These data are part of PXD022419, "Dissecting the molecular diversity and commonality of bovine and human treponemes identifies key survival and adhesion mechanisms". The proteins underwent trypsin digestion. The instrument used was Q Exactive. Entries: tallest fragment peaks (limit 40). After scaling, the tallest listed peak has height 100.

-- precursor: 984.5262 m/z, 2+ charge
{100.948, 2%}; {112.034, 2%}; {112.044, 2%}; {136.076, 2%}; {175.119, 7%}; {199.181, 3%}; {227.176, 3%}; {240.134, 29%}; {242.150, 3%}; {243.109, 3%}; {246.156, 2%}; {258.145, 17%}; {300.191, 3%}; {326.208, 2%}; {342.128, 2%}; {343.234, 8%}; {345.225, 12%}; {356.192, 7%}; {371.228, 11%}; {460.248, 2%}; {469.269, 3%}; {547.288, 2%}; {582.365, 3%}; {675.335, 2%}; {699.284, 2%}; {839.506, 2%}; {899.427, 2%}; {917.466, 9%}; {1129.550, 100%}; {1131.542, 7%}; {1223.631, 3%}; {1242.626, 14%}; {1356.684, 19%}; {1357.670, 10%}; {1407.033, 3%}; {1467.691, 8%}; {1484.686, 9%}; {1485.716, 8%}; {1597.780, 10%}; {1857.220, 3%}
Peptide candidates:
- ASVILQNLPDEIQSDVAR (very strong)
Mods: none
Elemental formula: C84H142N24O30
Monoisotopic mass: 1967.0324 Da
Matched intensity: 79%
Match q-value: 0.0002
Stretches of unproven order: A1-V3, L5-Q6, P9-D10, E11-I12
Identified fragments: 175.119 is y1; 246.156 is y2; 345.225 is y3; 460.248 is y4; 547.288 is y5; 675.335 is y6; 917.466 is y8; 1129.550 is y10; 1242.626 is y11; 1356.684 is y12; 258.145 is b3; 371.228 is b4; 839.506 is b8; 1467.691 is y13-NH3; 240.134 is b3-H2O; 343.234 is a4; 199.181 is int IL-CO; 227.176 is int IL; 242.150 is int LQ; 243.109 is int QN; 300.191 is int SVI; 342.128 is int PDE; 356.192 is int LQN